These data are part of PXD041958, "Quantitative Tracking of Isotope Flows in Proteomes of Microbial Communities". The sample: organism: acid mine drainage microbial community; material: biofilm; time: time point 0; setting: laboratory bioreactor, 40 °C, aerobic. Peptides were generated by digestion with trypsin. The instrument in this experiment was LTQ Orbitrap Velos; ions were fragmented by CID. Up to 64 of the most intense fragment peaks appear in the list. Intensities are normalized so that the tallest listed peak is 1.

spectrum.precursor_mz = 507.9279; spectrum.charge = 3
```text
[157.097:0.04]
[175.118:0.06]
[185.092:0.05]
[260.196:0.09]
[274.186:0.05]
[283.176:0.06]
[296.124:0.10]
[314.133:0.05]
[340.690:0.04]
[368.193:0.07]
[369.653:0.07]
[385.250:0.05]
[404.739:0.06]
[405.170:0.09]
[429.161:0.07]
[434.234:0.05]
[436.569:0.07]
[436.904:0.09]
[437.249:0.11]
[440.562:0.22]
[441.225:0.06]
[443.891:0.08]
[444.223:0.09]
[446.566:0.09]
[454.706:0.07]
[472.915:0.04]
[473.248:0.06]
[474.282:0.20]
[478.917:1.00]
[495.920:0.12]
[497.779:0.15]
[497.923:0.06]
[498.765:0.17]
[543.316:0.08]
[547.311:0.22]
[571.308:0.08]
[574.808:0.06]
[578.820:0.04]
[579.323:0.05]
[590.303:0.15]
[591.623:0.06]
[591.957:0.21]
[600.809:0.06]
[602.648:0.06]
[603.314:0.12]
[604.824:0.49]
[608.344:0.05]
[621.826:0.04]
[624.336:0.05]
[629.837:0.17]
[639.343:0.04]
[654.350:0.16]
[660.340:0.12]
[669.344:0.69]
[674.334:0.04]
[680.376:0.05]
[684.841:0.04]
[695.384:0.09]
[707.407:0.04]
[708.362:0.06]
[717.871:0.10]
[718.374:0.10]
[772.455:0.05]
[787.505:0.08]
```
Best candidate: SPEDVWKDKYVR
How sure: confident
Intensity explained: 51%
Cleavages seen: 11 of 11
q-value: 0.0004
Neutral mass: 1520.762 Da
Fragment assignments:
```text
[157.097:0.04] [a2]
[175.118:0.06] [y1]
[185.092:0.05] [b2]
[260.196:0.09] [unknown]
[274.186:0.05] [y2]
[283.176:0.06] [y4++]
[296.124:0.10] [b3-H2O]
[314.133:0.05] [b3]
[340.690:0.04] [y5++]
[368.193:0.07] [unknown]
[369.653:0.07] [unknown]
[385.250:0.05] [unknown]
[404.739:0.06] [y6++]
[405.170:0.09] [unknown]
[429.161:0.07] [b4]
[434.234:0.05] [unknown]
[436.569:0.07] [unknown]
[436.904:0.09] [unknown]
[437.249:0.11] [y3]
[440.562:0.22] [unknown]
[441.225:0.06] [unknown]
[443.891:0.08] [unknown]
[444.223:0.09] [unknown]
[446.566:0.09] [y10+++]
[454.706:0.07] [unknown]
[472.915:0.04] [unknown]
[473.248:0.06] [unknown]
[474.282:0.20] [unknown]
[478.917:1.00] [y11+++]
[495.920:0.12] [unknown]
[497.779:0.15] [y7++]
[497.923:0.06] [unknown]
[498.765:0.17] [unknown]
[543.316:0.08] [unknown]
[547.311:0.22] [y8++]
[571.308:0.08] [unknown]
[574.808:0.06] [unknown]
[578.820:0.04] [unknown]
[579.323:0.05] [unknown]
[590.303:0.15] [unknown]
[591.623:0.06] [unknown]
[591.957:0.21] [unknown]
[600.809:0.06] [unknown]
[602.648:0.06] [unknown]
[603.314:0.12] [unknown]
[604.824:0.49] [y9++]
[608.344:0.05] [unknown]
[621.826:0.04] [unknown]
[624.336:0.05] [unknown]
[629.837:0.17] [unknown]
[639.343:0.04] [unknown]
[654.350:0.16] [unknown]
[660.340:0.12] [y10-H2O++]
[669.344:0.69] [y10++]
[674.334:0.04] [b11++]
[680.376:0.05] [y5]
[684.841:0.04] [unknown]
[695.384:0.09] [unknown]
[707.407:0.04] [unknown]
[708.362:0.06] [unknown]
[717.871:0.10] [y11++]
[718.374:0.10] [y11++ M+1]
[772.455:0.05] [unknown]
[787.505:0.08] [unknown]
```